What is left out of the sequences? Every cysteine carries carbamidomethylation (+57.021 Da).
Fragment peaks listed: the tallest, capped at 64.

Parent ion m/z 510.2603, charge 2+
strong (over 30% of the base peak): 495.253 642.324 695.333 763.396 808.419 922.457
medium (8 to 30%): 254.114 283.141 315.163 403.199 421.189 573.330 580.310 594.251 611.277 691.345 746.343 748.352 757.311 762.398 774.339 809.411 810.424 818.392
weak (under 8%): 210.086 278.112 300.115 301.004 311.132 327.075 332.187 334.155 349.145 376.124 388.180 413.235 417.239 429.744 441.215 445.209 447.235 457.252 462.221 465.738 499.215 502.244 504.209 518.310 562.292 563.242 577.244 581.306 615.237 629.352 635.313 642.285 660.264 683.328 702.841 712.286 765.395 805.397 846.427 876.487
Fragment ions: 580.310: y5+, 695.333: y6+ +D, 808.419: y7+ +I, 922.457: y8+ +N, 611.277: b6+, 774.339: b7+ +Y, 594.251: b6-NH3+, 757.311: b7-NH3+, 746.343: a7+
Leading candidate: PNIDGNYVK
Est. probability: 0.99
Lower-ranked matches: none in contention
Monoisotopic mass: 1018.5084 Da
Cleavages seen: 6 of 8
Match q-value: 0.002
Protein match: Minor tail protein (23, Q9B098)
Protein positions: 435-443
Protein's organism: Mycobacterium phage
Specificity: one end was not made by the enzyme
Order taken from the database: G5-N6, V8-K9

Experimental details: Taxonomy: Mycobacterium phage Bxb1. Conditions of this sample: material: purified phage particles; extract: SDS lysate, S-trap tryptic digest. Digestion: trypsin. Spectra were acquired on timsTOF Pro 2.